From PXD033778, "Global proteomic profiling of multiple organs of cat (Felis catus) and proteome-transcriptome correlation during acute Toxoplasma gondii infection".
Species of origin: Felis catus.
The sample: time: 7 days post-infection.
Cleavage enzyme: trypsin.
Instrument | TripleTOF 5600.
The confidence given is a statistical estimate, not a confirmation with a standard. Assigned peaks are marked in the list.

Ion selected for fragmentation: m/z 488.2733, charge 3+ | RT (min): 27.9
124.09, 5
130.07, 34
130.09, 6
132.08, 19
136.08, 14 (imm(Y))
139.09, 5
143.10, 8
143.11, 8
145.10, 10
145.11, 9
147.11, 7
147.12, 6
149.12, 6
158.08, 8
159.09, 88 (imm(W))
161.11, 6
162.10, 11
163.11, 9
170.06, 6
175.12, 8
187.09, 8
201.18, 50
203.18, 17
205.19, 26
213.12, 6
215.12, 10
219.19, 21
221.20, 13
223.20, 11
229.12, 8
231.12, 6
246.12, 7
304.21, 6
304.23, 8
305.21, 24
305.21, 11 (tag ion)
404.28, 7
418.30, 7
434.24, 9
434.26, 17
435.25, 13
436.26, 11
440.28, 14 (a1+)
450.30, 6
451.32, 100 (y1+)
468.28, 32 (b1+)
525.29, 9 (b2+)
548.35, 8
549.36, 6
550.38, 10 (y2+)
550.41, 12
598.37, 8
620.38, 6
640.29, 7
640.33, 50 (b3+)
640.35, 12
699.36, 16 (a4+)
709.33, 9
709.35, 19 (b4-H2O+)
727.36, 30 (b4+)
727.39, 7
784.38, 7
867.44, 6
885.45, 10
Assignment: (itraq8)-YGDSWVK(itraq8)
Confidence: confident, 99%
Modified residues: an iTRAQ 8-plex tag on the N-terminus and an iTRAQ 8-plex tag on K7
Calculated mass: 1461.8077 Da
Matched intensity: 41%
Bonds covered: 6 of 6
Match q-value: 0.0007
Species: Felis catus
Residues the ladder does not order: none